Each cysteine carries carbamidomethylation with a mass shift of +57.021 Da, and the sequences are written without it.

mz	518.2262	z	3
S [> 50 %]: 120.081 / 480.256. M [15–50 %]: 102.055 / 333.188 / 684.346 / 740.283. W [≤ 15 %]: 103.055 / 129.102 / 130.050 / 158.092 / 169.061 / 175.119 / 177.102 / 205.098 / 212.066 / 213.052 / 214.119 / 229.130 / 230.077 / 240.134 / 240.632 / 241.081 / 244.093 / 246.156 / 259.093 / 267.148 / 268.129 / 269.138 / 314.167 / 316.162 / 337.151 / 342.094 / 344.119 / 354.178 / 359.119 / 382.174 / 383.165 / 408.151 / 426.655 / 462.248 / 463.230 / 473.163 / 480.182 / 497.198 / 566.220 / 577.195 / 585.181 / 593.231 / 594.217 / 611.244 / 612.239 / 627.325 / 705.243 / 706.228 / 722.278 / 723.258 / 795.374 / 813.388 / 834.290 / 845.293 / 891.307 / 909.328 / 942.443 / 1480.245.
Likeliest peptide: (pyro)-QGVNDNEEGFFSAR
Confidence: 99%
PTMs: cyclisation to pyroglutamate on the N-terminus | Monoisotopic mass: 1551.6590 Da | Precursor error: -1.4 ppm | Backbone bonds with an ion: 12 of 13 | Species: Homo sapiens | Neutral mass: 1551.657 Da | Stretches of unproven order: Q1-G2
Assigned peaks: {"102.055": "E immonium", "120.081": "F immonium", "158.092": "y(1)-NH3", "169.061": "b(2)", "175.119": "y(1)", "177.102": "int(GF-CO)", "205.098": "int(GF)", "214.119": "int(VN)", "229.130": "y(2)-NH3", "230.077": "int(ND)", "240.134": "a(3)", "240.632": "y(4)(2+)", "241.081": "int(EE-H2O)", "244.093": "int(NE)", "246.156": "y(2)", "259.093": "int(EE)", "268.129": "b(3)", "314.167": "y(5)(2+)", "316.162": "y(3)-NH3", "333.188": "y(3)", "344.119": "int(NDN)", "354.178": "a(4)", "359.119": "int(DNE)", "382.174": "b(4)", "462.248": "y(4)-H2O", "463.230": "y(4)-NH3", "473.163": "int(NDNE)", "480.256": "y(4)", "497.198": "b(5)", "593.231": "b(6)-H2O", "594.217": "b(6)-NH3", "611.244": "b(6)", "627.325": "y(5)", "684.346": "y(6)", "722.278": "b(7)-H2O", "723.258": "b(7)-NH3", "740.283": "b(7)", "795.374": "y(7)-H2O", "813.388": "y(7)", "909.328": "b(9)-NH3"}

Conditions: The sample was sourced from Homo sapiens. How were the ions fragmented? By HCD.